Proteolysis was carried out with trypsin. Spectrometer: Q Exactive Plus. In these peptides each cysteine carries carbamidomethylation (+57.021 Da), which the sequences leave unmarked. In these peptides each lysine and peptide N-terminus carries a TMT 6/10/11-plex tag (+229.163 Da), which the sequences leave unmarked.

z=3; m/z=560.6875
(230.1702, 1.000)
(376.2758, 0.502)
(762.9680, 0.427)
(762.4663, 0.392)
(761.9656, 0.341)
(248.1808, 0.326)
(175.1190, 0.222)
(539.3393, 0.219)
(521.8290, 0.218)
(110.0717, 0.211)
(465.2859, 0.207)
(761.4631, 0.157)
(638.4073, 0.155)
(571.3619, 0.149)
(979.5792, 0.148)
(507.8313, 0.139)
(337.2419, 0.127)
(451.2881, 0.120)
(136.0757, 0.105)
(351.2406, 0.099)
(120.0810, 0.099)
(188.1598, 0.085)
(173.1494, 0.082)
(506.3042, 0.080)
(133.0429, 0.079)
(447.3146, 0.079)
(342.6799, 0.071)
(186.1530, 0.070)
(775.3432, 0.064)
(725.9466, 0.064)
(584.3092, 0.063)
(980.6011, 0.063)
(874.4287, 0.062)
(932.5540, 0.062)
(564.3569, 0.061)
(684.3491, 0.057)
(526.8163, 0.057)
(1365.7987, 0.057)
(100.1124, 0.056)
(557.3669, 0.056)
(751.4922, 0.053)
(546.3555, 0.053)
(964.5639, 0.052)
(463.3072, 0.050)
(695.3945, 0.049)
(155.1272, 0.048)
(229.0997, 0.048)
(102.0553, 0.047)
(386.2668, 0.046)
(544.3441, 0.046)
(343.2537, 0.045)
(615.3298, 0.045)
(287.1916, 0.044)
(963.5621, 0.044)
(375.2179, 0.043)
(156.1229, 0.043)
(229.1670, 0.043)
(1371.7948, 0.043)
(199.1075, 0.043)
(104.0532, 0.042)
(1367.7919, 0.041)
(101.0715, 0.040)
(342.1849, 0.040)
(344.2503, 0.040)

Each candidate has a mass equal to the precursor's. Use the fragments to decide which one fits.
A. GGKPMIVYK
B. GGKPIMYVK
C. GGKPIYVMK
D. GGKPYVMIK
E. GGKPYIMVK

Answer: A
The b and y ion matches total 10 for A, 6 for B, 4 for C, 4 for D and 4 for E.

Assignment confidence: secure, 99%
Fragment matches:
- y1, 376.2758
- y2, 539.3393
- y3, 638.4073
- y4, 751.4922
- y6, 979.5792
- b1, 287.1916
- b3^2+, 351.2406
- b5^2+, 465.2859
- b6^2+, 521.8290
- b7^2+, 571.3619
- internal PMI, 342.1849
- Imm-M, 104.0532
- Imm-Y, 136.0757
- whole tag, 230.1702